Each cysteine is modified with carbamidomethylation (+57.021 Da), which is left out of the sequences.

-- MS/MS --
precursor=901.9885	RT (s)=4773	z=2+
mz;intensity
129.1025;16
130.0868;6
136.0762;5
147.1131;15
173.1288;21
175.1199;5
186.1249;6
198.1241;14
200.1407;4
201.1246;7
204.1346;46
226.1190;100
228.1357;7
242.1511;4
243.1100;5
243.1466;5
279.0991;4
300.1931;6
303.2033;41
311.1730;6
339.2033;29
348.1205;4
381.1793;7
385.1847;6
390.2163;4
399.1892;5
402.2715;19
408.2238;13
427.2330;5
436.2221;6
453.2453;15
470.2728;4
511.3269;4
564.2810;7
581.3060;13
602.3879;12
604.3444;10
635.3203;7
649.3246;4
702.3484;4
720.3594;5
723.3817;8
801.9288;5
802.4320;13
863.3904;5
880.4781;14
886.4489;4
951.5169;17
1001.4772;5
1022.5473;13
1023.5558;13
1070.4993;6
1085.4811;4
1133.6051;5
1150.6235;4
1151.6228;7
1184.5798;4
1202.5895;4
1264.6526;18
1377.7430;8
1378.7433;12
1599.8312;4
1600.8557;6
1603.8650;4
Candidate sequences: {"SLPQLNQAAYDSLVVGK": "99%"}
Formula: C80H131N21O26
Bond coverage: 11 of 16
Peak annotations: 226.1190 (int(PQ)) | 204.1346 (y2) | 303.2033 (y3) | 339.2033 (int(LPQ)) | 173.1288 (a2) | 402.2715 (y4) | 1264.6526 (y12) | 951.5169 (y9) | 129.1025 (y1-H2O) | 147.1131 (y1) | 453.2453 (int(PQLN)) | 198.1241 (int(PQ-CO)) | 880.4781 (y8) | 581.3060 (int(PQLNQ)) | 1023.5558 (y10+i) | 1022.5473 (y10) | 408.2238 (b4-H2O) | 602.3879 (y6) | 1378.7433 (y13+i) | 1377.7430 (y13) | 228.1357 (int(LN)) | 201.1246 (b2) | 130.0868 (y1-NH3) | 300.1931 (int(SLV)) | 385.1847 (int(NQAA)) | 186.1249 (y2-H2O) | 136.0762 (imm. Y) | 243.1100 (int(NQ)) | 427.2330 (int(LNQA)) | 801.9288 (y15(2+)) | 279.0991 (int(YD)) | 242.1511 (int(QL)) | 200.1407 (int(LN-CO)) | 1599.8312 (b15)

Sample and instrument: Species sampled: Homo sapiens. Conditions of this sample: clinical group: histologically normal; time: fetal; material: liver; extract: basic reversed-phase peptide fractionation; method: basic reversed-phase fractionation, LTQ Orbitrap Elite; fraction: 19. Method used for fragmentation: HCD.